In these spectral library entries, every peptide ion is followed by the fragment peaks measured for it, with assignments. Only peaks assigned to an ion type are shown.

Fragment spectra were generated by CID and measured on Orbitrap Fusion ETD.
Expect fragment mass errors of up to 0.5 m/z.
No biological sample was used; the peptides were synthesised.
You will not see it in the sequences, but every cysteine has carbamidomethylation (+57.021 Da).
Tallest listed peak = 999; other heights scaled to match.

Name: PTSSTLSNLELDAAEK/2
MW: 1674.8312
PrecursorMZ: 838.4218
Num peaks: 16
418.30 202 y4
533.27 248 y5
646.39 303 y6
775.40 409 y7
776.38 221 y7 isotope
829.25 850 precursor-H2O^2
888.49 272 y8
1002.51 368 y9
1089.55 999 y10
1090.53 353 y10 isotope
1143.60 160 b11
1202.64 400 y11
1203.61 160 y11 isotope
1258.59 178 b12
1303.62 159 y12
1477.71 205 y14
Certainty: 99%